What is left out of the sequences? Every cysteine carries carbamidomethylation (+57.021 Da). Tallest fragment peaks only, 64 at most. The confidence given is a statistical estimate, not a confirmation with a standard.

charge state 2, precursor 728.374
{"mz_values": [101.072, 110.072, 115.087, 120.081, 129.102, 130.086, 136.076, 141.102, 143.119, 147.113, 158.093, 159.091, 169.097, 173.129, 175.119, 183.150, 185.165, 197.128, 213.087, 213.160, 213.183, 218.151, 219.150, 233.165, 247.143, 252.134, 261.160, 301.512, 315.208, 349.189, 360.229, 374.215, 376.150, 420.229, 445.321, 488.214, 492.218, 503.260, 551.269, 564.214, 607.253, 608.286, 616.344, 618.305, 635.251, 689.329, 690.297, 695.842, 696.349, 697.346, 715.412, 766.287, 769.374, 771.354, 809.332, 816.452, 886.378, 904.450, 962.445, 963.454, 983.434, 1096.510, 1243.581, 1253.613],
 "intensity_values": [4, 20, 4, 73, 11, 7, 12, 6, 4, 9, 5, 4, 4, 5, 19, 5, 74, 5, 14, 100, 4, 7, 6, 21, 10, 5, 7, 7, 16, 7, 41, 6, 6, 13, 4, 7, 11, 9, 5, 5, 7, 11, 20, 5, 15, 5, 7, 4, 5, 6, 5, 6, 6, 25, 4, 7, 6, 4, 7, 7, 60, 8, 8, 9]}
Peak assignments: 147.113 y1, 218.151 y2, 349.189 y3, 420.229 y4, 551.269 y5, 608.286 y6, 771.354 y7, 886.378 y8, 983.434 y9, 492.218 y9++, 1096.510 y10, 1243.581 y11, 213.160 b2, 360.229 b3, 129.102 y1-H2O, 130.086 y1-NH3, 185.165 a2, 213.087 internal PD, 219.150 internal VF-CO, 233.165 internal FL-CO, 247.143 internal VF, 261.160 internal FL, 376.150 internal PDY, 564.214 internal PDYGM, 635.251 internal PDYGMA, 120.081 immonium F, 136.076 immonium Y
Best match: IVFLPDYGMAMAK (0.99)
Modified residues: none
Molecular formula: C68H106N14O17S2
Calculated mass: 1454.7302 Da
Explained intensity: 69%
Bond coverage: 11 of 12
Species: Streptomyces peucetius
Order taken from the database: I1-V2

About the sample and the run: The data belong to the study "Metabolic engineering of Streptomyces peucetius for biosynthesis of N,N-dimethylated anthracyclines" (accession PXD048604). Biological source: Streptomyces peucetius subsp. caesius. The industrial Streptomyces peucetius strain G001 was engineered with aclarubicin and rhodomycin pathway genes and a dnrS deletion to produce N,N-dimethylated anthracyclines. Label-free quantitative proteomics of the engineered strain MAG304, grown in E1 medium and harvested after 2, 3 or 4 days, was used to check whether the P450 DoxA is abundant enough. Proteins were proteolysed with trypsin. For these measurements the instrument was Q Exactive HF and fragmentation was done by HCD.